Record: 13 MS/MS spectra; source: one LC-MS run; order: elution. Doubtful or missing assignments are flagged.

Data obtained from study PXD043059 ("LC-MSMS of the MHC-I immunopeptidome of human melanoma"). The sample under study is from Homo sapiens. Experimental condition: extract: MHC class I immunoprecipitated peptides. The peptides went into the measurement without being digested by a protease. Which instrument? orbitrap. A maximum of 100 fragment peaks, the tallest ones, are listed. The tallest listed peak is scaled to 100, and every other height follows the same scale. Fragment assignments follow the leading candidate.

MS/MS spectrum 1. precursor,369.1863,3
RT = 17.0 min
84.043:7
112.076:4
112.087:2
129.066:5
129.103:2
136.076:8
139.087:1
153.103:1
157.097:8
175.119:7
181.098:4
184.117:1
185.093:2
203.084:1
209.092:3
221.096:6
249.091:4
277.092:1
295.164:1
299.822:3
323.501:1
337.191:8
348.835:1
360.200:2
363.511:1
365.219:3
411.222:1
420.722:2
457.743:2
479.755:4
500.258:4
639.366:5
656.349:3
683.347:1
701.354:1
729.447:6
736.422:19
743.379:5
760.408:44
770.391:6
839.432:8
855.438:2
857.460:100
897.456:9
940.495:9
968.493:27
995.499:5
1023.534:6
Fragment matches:
mz,ion
175.119,y_1
337.191,y_6++
760.408,y_7
857.460,y_8
479.755,y_9++
249.091,b_2
500.258,y_4-NH3
656.349,y_6-NH3
743.379,y_7-NH3
420.722,y_8-NH3++
940.495,y_9-H2O
185.093,b_2-CH4SO
221.096,a_2
363.511,precursor-NH3+++
129.103,int(GV-CO)
157.097,int(GV)
84.043,Imm-E-H2O
112.087,Imm-R-NH3
Putative IDs: {"M(ox)TPSGVGRER": "99%"}
Mass error: +2.2 ppm; Matched intensity: 61%; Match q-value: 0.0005

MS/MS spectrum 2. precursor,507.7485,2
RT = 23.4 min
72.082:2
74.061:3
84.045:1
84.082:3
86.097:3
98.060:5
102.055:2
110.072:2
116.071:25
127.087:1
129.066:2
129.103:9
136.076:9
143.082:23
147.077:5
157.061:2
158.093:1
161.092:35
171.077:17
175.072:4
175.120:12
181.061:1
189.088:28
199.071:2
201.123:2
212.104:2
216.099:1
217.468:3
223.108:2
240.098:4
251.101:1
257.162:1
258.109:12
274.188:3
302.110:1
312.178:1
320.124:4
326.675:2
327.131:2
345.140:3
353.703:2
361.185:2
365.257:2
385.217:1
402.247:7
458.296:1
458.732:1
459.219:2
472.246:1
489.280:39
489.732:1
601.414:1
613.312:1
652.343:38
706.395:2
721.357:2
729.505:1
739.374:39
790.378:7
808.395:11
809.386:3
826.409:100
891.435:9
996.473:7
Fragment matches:
mz,ion
175.120,y_1
274.188,y_2
402.247,y_3
489.280,y_4
652.343,y_5
326.675,y_5++
739.374,y_6
826.409,y_7
189.088,b_2
158.093,y_1-NH3
257.162,y_2-NH3
385.217,y_3-NH3
361.185,y_6-H2O++
808.395,y_7-H2O
809.386,y_7-NH3
171.077,b_2-H2O
258.109,b_3-H2O
345.140,b_4-H2O
161.092,a_2
147.077,int(SS-CO)
157.061,int(SS-H2O)
175.072,int(SS)
216.099,int(SQ)
223.108,int(SY-CO)
251.101,int(SY)
72.082,Imm-V
74.061,Imm-T
84.045,Imm-Q-NH3
136.076,Imm-Y
Putative IDs: {"STSSYSQVR": "99%"}
Mass error: +4.6 ppm; Matched intensity: 74%; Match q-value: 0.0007

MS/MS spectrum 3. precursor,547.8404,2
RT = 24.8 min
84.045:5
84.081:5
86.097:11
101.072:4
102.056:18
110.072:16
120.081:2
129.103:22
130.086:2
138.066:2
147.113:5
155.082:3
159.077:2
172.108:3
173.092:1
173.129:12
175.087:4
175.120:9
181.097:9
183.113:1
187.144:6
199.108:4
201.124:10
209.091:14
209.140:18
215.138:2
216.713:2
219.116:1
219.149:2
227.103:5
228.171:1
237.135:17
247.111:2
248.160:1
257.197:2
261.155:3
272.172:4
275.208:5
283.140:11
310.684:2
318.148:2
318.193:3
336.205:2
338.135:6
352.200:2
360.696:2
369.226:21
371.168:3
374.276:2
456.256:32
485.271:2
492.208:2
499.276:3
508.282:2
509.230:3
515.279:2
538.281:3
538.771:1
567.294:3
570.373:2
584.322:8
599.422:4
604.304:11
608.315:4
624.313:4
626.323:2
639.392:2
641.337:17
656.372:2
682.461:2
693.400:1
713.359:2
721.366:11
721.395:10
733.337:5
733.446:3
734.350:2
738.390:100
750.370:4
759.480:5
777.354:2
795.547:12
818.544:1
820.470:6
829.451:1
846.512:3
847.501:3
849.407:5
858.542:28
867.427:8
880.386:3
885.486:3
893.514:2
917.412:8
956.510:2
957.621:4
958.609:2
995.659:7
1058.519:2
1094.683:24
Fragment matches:
mz,ion
147.113,y_1
275.208,y_2
374.276,y_3
759.480,y_7
858.542,y_8
957.621,y_9
237.135,b_2
336.205,b_3
608.315,b_6
721.395,b_7
820.470,b_8
129.103,y_1-H2O
130.086,y_1-NH3
257.197,y_2-H2O
318.193,b_3-H2O
352.200,b_7-H2O++
209.140,a_2
84.081,Imm-K-NH3
86.097,Imm-L/I
110.072,Imm-H
Putative IDs: {"HVVGTNIVKK": "99%"}
Mass error: +5.0 ppm; Matched intensity: 25%; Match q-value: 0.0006
Probably co-isolated: EPEPGQSPPR/2 at m/z 547.27, with y_1 175.120, b_2 227.103, y_2 272.172, y_3 369.226, y_4 456.256, y_6 641.337, y_7 738.390, y_8 867.427

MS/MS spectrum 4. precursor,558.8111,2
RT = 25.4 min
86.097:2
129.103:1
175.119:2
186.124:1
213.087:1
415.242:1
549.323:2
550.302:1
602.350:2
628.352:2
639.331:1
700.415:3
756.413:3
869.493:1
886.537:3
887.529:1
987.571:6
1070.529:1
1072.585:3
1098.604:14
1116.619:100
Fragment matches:
mz,ion
175.119,y_1
886.537,y_7
987.571,y_8
415.242,y_3-NH3
628.352,y_5-NH3
756.413,y_6-NH3
869.493,y_7-NH3
213.087,b_2-H2O
550.302,precursor-NH3++
1116.619,precursor
86.097,Imm-L/I
Putative IDs: {"ETLQNVRTR": "90%"}
Mass error: +2.6 ppm; Matched intensity: 81%; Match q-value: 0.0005

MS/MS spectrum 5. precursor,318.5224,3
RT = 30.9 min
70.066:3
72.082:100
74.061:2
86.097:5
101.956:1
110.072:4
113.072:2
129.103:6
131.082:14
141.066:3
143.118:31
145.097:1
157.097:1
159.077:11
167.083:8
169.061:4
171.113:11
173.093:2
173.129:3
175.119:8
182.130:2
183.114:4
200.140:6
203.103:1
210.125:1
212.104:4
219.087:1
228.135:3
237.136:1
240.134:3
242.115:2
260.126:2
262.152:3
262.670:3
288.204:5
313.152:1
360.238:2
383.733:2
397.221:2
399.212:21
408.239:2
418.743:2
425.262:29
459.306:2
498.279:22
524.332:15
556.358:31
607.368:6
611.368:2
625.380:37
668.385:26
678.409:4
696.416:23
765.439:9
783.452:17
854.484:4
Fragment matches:
mz,ion
175.119,y_1
288.204,y_2
425.262,y_3
524.332,y_4
262.670,y_4++
625.380,y_5
696.416,y_6
783.452,y_7
854.484,y_8
171.113,b_2
408.239,y_3-NH3
607.368,y_5-H2O
678.409,y_6-H2O
765.439,y_7-H2O
418.743,y_8-H2O++
240.134,b_3-H2O
143.118,a_2
131.082,int(AS-CO)
141.066,int(AS-H2O)
145.097,int(AT-CO)
159.077,int(AS)
173.093,int(AT)
237.136,int(VH)
242.115,int(SAT-H2O)
260.126,int(SAT)
72.082,Imm-V
74.061,Imm-T
86.097,Imm-L/I
110.072,Imm-H
Putative IDs: {"VASATVHIR": "99%"}
Mass error: -0.0 ppm; Matched intensity: 69%; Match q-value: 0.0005

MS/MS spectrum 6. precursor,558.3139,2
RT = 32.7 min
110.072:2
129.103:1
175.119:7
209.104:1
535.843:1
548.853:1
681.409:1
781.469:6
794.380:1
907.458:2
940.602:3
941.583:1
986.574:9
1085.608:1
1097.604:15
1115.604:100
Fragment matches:
mz,ion
175.119,y_1
986.574,y_9
781.469,y_7-NH3
Putative IDs: {"ETSPVRAISR": "60%", "something else": "40%"}

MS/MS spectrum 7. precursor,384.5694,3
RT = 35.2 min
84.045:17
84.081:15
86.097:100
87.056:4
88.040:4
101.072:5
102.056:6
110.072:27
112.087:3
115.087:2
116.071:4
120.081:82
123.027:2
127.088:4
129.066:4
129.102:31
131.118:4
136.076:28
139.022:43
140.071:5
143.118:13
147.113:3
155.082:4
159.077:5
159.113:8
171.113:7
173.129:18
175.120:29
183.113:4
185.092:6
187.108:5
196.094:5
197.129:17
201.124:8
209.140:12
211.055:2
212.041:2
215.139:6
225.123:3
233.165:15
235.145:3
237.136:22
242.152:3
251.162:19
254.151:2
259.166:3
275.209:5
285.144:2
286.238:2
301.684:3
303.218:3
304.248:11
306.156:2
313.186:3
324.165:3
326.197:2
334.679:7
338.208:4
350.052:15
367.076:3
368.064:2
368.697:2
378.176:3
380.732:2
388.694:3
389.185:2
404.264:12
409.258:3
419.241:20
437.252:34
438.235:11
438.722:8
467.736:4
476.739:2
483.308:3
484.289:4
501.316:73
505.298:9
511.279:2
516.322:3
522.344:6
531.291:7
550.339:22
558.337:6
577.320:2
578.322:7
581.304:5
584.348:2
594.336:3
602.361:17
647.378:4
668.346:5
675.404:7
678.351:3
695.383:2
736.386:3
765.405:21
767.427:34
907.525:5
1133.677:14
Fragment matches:
mz,ion
175.120,y_1
303.218,y_2
404.264,y_3
501.316,y_4
251.162,y_4++
602.361,y_5
301.684,y_5++
237.136,b_2
324.165,b_3
437.252,b_4
550.339,b_5
326.197,b_6++
483.308,y_4-H2O
484.289,y_4-NH3
242.152,y_4-H2O++
584.348,y_5-H2O
306.156,b_3-H2O
419.241,b_4-H2O
209.140,a_2
409.258,a_4
522.344,a_5
84.081,Imm-K-NH3
86.097,Imm-L/I
110.072,Imm-H
112.087,Imm-R-NH3
Putative IDs: {"HVSLITPTKR": "99%"}
Mass error: +3.6 ppm; Matched intensity: 42%; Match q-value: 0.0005

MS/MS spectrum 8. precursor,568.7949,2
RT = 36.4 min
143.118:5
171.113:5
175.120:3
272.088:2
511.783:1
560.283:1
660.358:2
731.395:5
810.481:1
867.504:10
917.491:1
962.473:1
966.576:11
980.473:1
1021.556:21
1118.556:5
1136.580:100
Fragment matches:
mz,ion
175.120,y_1
1021.556,y_9
962.473,b_9
660.358,y_5-NH3
731.395,y_6-NH3
917.491,y_8-NH3
272.088,b_3-H2O
560.283,precursor-NH3++
1136.580,precursor
Putative IDs: {"DSSVAARFQR": "60%", "something else": "40%"}

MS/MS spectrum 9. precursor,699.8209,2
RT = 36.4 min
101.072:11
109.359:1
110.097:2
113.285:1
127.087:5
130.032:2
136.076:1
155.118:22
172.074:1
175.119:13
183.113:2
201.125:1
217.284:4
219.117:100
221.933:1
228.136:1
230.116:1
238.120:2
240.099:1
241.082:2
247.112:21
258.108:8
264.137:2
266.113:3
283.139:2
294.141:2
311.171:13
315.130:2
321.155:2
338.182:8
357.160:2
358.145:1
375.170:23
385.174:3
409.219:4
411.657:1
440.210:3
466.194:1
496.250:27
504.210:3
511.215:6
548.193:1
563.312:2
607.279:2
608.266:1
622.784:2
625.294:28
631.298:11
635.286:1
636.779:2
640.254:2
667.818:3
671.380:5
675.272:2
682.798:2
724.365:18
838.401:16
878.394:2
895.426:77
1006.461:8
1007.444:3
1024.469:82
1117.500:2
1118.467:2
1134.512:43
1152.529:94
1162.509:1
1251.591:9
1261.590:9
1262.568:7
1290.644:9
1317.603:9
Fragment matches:
mz,ion
175.119,y_1
338.182,y_2
409.219,y_3
496.250,y_4
625.294,y_5
724.365,y_6
838.401,y_7
895.426,y_8
1024.469,y_9
1152.529,y_10
1251.591,y_11
247.112,b_2
375.170,b_3
504.210,b_4
675.272,b_6
321.155,y_2-NH3
607.279,y_5-H2O
608.266,y_5-NH3
878.394,y_8-NH3
1006.461,y_9-H2O
1007.444,y_9-NH3
1134.512,y_10-H2O
183.113,b_2-CH4SO
311.171,b_3-CH4SO
357.160,b_3-H2O
358.145,b_3-NH3
219.117,a_2
667.818,precursor-CH4SO++
228.136,int(VQ)
240.099,int(QE-H2O)
258.108,int(QE)
315.130,int(QEG)
101.072,Imm-Q
136.076,Imm-Y
Putative IDs: {"M(ox)VQEGNVESAYR": "99%"}
Mass error: +1.9 ppm; Matched intensity: 82%; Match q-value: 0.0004

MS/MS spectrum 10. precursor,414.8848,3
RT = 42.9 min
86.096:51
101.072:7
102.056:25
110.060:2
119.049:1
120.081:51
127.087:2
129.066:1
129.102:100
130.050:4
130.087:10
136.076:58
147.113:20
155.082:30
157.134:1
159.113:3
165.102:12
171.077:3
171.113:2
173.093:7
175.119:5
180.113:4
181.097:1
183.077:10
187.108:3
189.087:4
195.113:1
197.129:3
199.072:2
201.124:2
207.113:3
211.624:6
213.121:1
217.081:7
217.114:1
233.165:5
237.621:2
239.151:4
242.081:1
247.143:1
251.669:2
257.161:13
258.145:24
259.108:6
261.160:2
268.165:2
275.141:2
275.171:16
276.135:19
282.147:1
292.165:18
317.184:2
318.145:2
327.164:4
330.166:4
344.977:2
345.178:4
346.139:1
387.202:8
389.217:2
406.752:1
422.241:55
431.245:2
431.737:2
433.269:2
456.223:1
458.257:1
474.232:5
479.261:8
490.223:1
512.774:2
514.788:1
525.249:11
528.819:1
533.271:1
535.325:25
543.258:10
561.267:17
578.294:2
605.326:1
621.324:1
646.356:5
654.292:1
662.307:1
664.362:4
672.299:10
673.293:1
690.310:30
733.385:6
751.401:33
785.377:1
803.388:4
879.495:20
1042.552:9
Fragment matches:
mz,ion
147.113,y_1
275.171,y_2
422.241,y_3
211.624,y_3++
535.325,y_4
268.165,y_4++
664.362,y_5
751.401,y_6
879.495,y_7
1042.552,y_8
129.102,y_1-H2O
130.087,y_1-NH3
257.161,y_2-H2O
258.145,y_2-NH3
646.356,y_5-H2O
733.385,y_6-H2O
431.245,y_7-H2O++
431.737,y_7-NH3++
512.774,y_8-H2O++
183.077,b_2-H2O
346.139,b_3-H2O
474.232,b_4-H2O
237.621,b_4-H2O++
561.267,b_5-H2O
690.310,b_6-H2O
803.388,b_7-H2O
102.056,a_1
173.093,a_2
189.087,int(SE-CO)
199.072,int(SE-H2O)
217.081,int(SE)
233.165,int(LF-CO)
261.160,int(LF)
276.135,int(FQ)
292.165,int(YK)
327.164,int(KSE-H2O)
330.166,int(SEL)
345.178,int(KSE)
389.217,int(LFQ)
86.096,Imm-L/I
101.072,Imm-Q
120.081,Imm-F
136.076,Imm-Y
Putative IDs: {"EAYKSELFQK": "99%"}
Mass error: +2.7 ppm; Matched intensity: 80%; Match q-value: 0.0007

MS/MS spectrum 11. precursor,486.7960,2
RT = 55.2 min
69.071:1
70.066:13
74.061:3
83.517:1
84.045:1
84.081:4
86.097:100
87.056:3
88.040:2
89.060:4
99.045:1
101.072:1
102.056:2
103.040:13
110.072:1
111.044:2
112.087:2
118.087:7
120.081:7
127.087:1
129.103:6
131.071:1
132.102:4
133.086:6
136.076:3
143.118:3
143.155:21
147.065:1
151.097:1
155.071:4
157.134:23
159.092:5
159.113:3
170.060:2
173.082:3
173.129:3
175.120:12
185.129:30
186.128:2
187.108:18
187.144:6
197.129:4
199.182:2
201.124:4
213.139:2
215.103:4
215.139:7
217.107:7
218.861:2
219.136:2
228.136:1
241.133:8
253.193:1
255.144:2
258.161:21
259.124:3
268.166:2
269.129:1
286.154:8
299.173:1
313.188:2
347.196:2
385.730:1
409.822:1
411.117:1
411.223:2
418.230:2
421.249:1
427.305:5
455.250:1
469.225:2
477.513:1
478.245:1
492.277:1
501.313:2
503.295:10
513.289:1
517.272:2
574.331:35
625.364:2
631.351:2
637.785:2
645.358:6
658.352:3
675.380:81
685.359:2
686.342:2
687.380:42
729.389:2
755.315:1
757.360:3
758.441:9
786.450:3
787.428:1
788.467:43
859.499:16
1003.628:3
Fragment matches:
mz,ion
175.120,y_1
503.295,y_4
574.331,y_5
675.380,y_6
788.467,y_7
859.499,y_8
185.129,b_2
658.352,y_6-NH3
385.730,y_7-H2O++
421.249,y_8-H2O++
157.134,a_2
187.144,int(IT-CO)
197.129,int(IT-H2O)
215.139,int(IT)
74.061,Imm-T
86.097,Imm-L/I
87.056,Imm-N
112.087,Imm-R-NH3
Putative IDs: {"LAITANTLR": "99%"}
Mass error: +1.1 ppm; Matched intensity: 54%; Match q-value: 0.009
Probably co-isolated: DVINLAAEK/2 at m/z 486.77, with b_2 215.103, y_3 347.196, y_4 418.230, y_6 645.358, y_7 758.441

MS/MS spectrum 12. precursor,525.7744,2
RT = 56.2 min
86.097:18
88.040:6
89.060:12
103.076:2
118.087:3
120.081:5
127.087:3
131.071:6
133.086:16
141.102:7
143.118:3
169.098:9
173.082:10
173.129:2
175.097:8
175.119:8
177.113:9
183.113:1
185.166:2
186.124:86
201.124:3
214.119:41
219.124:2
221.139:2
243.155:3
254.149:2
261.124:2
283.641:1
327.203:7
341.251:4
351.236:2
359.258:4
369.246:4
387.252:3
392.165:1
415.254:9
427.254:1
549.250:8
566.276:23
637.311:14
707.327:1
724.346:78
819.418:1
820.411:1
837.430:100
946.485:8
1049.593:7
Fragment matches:
mz,ion
175.119,y_1
566.276,y_4
283.641,y_4++
637.311,y_5
724.346,y_6
837.430,y_7
214.119,b_2
327.203,b_3
549.250,y_4-NH3
819.418,y_7-H2O
186.124,a_2
141.102,int(AP-CO)
169.098,int(AP)
173.129,int(IS-CO)
183.113,int(IS-H2O)
201.124,int(IS)
261.124,int(PY)
392.165,int(PYM)
86.097,Imm-L/I
Putative IDs: {"NVISAPYMR": "99%"}
Mass error: +1.4 ppm; Matched intensity: 75%; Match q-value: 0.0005

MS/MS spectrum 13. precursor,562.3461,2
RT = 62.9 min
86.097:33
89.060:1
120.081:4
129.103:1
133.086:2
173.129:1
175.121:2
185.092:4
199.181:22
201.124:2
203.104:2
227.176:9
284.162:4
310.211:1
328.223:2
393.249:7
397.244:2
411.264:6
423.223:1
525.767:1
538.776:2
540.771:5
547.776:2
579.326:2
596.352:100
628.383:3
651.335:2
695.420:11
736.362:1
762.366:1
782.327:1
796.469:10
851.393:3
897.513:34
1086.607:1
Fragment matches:
mz,ion
175.121,y_1
596.352,y_5
695.420,y_6
796.469,y_7
897.513,y_8
227.176,b_2
328.223,b_3
579.326,y_5-NH3
310.211,b_3-H2O
411.264,b_4-H2O
199.181,a_2
173.129,int(TV-CO)
185.092,int(TT-H2O)
201.124,int(TV)
203.104,int(TT)
86.097,Imm-L/I
Putative IDs: {"LITTVPPNLR": "99%"}
Mass error: +1.4 ppm; Matched intensity: 84%; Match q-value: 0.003